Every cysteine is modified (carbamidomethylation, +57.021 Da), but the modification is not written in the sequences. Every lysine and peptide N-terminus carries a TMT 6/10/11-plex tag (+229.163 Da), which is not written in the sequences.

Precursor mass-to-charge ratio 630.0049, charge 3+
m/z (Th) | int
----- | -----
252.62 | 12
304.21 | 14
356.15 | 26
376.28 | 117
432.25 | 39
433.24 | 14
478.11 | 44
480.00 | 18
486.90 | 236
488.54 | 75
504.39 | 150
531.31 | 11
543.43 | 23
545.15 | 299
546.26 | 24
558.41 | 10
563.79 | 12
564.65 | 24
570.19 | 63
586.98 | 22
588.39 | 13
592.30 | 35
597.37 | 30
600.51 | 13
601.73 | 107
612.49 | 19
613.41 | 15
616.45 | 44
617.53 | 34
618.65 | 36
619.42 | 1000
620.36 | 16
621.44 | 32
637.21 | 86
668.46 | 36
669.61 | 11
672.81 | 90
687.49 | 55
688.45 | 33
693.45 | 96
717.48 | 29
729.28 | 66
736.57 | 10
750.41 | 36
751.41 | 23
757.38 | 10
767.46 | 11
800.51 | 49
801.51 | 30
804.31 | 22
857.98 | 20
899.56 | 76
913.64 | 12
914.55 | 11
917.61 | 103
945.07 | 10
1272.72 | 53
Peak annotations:
- 304.21: y2
- 432.25: y3
- 433.24: y3 iso1
- 545.15: b7(2+) or y4
- 601.73: b8(2+)
- 616.45: y5
- 619.42: b3-NH3
- 620.36: b3-NH3 iso1
- 637.21: b9(2+)
- 672.81: b10(2+)
- 687.49: y6
- 750.41: b4
- 800.51: y7
- 801.51: y7 iso1
- 1272.72: b9
Plausible peptides:
1. M(ox)MQNPQILAALQER - tentative
2. MM(ox)QNPQILAALQER - tentative
From protein: Nucleosome assembly protein 1-like 1 (NAP1L1, P55209); Position in protein: 42-55; Species: Homo sapiens; Measured neutral mass: 1886.993 Da

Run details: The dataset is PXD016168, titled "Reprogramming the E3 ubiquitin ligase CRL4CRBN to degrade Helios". The sample was sourced from Homo sapiens. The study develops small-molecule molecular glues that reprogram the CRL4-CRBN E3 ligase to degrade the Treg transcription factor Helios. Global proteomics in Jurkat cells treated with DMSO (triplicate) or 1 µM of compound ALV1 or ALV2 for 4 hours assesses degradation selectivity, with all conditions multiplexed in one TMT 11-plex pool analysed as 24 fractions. Recorded for this sample: run type: fraction series; strain: Jurkat; material: cells; health: T-cell acute lymphoblastic leukemia cell line; time: 4 hours; tmt channels: vehicle (DMSO) x3, ALV1 1 µM, ALV2 1 µM; fraction: 18. Digestion of the proteins employed trypsin. Acquired on Orbitrap Fusion Lumos with CID. Expect fragment mass errors of up to 0.5 m/z.